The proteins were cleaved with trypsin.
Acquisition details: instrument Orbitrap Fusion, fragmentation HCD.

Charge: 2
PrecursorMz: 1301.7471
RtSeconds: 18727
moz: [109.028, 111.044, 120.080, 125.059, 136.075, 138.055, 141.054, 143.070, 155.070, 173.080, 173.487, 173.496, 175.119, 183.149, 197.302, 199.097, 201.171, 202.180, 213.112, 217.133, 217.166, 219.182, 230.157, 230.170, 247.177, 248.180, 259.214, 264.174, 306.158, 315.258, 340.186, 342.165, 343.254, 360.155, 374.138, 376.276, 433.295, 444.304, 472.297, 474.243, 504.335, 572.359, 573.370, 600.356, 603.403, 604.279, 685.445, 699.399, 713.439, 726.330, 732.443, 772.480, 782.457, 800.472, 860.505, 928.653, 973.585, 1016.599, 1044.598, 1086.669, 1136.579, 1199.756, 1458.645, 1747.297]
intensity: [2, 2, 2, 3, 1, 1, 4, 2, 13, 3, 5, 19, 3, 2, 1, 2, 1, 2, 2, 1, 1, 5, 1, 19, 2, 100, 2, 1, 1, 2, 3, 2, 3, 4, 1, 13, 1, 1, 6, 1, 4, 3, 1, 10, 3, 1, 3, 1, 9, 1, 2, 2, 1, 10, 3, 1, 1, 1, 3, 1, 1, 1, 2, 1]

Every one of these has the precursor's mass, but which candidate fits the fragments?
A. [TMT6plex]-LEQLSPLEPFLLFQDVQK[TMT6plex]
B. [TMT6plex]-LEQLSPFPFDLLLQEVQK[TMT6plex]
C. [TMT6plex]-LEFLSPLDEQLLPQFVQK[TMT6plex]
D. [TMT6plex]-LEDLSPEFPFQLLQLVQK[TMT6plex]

It is B, [TMT6plex]-LEQLSPFPFDLLLQEVQK[TMT6plex]. How many b and y ions does each candidate match? 8 for A, 14 for B, 6 for C and 5 for D.

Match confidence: confident, 99%
Fragment ions:
  376.276 y1
  504.335 y2
  603.403 y3
  732.443 y4
  860.505 y5
  973.585 y6
  1086.669 y7
  1199.756 y8
  343.254 b1
  472.297 b2
  600.356 b3
  713.439 b4
  800.472 b5
  1044.598 b7
  782.457 b5-18
  315.258 a1
  444.304 a2
  572.359 a3
  685.445 a4
  772.480 a5
  1016.599 a7
  360.155 PFD internal
  604.279 PFPFD internal
  120.080 Imm-F
  230.170 intact tag